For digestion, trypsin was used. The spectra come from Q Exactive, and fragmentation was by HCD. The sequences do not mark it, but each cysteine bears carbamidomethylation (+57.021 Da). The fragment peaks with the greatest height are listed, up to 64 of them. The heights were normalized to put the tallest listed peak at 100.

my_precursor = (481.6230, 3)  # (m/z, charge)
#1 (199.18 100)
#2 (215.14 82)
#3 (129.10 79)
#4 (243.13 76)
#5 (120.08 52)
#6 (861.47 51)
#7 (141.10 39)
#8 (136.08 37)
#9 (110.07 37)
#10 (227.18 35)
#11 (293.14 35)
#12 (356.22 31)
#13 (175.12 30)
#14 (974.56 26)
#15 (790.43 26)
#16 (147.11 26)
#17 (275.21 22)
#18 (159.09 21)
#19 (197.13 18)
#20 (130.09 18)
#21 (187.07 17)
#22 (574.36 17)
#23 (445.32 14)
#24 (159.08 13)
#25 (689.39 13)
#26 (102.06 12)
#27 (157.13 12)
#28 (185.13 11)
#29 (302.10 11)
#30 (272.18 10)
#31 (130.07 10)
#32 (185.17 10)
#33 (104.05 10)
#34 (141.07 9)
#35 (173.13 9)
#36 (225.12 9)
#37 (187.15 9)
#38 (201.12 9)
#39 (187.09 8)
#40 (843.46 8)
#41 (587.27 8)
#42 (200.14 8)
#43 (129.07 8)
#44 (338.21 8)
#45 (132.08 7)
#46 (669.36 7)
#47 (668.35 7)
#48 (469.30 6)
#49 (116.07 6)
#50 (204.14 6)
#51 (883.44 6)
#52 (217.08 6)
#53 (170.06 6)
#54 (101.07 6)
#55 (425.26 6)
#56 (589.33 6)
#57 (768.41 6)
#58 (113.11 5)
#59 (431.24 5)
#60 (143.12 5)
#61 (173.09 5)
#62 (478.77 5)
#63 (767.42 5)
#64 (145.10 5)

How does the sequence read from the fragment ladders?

Neutral precursor mass: 1441.847 Da, from m/z 481.6230 at charge 3+.

y ions: C-terminus first, starting mass water plus a proton (19.018):
y1 147.11: +128.09 = K
y2 275.21: +128.10 = K
y4 445.32: +170.11 = possibly A + V, or G + L/I (order not shown)
y5 574.36: +129.04 = E
y6 689.39: +115.03 = D
y7 790.43: +101.04 = T
y8 861.47: +71.04 = A
y9 974.56: +113.09 = L/I
Subtract the last y ion from the whole peptide (MH+): 468.29 = an unresolved gap

The b ions, taken from the N-terminus, build up from a proton (1.007):
b2 227.18: +226.17 = tentatively L/I + L/I
b3 356.22: +129.04 = E
b4 469.30: +113.08 = L/I

That gives {226.17}ELLATDE{170.11}KK; these steps do not settle the rest. L is written for L/I.

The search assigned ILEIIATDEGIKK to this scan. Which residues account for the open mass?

226.17: IL, 226.168 by calculation
170.11: GI, 170.106 by calculation
Total: 1441.839 Da calculated, 1441.847 Da from the precursor.

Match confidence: confident
Explained peaks: 199.18 -> a2; 129.10 -> y1-18; 861.47 -> y8; 227.18 -> b2; 356.22 -> b3; 974.56 -> y9; 790.43 -> y7; 147.11 -> y1; 275.21 -> y2; 130.09 -> y1-17; 574.36 -> y5; 445.32 -> y4; 689.39 -> y6; 102.06 -> immonium E; 302.10 -> DEG internal; 843.46 -> y8-18; 338.21 -> b3-18; 469.30 -> b4; 431.24 -> y8^2+; 478.77 -> y9-18^2+